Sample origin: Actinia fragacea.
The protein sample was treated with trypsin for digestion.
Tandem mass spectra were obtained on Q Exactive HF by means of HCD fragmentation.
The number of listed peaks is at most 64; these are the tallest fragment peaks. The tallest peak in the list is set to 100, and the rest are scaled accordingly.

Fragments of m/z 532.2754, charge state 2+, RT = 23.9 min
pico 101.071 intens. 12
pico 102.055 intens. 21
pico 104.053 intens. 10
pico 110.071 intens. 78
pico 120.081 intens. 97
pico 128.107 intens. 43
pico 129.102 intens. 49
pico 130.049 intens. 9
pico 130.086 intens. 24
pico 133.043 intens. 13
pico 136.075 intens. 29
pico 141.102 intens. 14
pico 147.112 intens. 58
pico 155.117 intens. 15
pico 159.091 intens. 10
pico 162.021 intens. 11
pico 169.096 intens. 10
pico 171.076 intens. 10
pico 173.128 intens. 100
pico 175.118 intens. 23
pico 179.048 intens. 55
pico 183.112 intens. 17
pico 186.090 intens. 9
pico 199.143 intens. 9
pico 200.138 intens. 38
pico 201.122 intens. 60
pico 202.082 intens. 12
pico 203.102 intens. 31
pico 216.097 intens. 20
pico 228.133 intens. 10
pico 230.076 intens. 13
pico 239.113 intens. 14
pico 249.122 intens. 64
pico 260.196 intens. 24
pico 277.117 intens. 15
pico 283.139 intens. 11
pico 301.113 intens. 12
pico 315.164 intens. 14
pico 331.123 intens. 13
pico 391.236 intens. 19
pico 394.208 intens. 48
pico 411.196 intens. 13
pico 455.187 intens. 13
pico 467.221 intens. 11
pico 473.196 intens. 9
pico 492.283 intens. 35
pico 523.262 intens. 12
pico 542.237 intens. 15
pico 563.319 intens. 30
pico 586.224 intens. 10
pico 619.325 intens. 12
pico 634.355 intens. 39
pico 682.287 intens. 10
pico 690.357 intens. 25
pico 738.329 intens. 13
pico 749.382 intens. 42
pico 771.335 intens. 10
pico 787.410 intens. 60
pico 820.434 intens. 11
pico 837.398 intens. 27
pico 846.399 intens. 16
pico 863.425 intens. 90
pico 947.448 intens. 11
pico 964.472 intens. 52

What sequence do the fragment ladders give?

Precursor neutral mass is 1062.536 Da (m/z 532.2754, charge state 2+).

y-ion series, C-terminus onward, starting at 19.018 (water plus a proton):
y1 147.112: +128.094 = K
y2 260.196: +113.084 = L/I
y3 391.236: +131.040 = M
y4 492.283: +101.047 = T
y5 563.319: +71.036 = A
y6 634.355: +71.036 = A
y7 749.382: +115.027 = D
y8 863.425: +114.043 = N
y9 964.472: +101.047 = T
MH+ - last y ion: 99.07 = V

The b ladder begins at 1.007 (a proton) and is read from the N-terminus:
b2 201.122: +200.115 = possibly L/I + S, or T + V
b3 315.164: +114.042 = N

The assignment is VTNDAATMLK, and calculation gives its mass as 1062.538 Da. The steps do not tell L from I, so the letters chosen there are not shown by the ladders.

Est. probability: 99%
Assigned peaks:
mz,ion
173.128,a2
863.425,y8
201.122,b2
147.112,y1
964.472,y9
129.102,y1-H2O
749.382,y7
634.355,y6
492.283,y4
563.319,y5
260.196,y2
130.086,y1-NH3
391.236,y3
183.112,b2-H2O
846.399,y8-NH3
315.164,b3
331.123,internal TND
301.113,internal NDA
947.448,y9-NH3
104.053,M immonium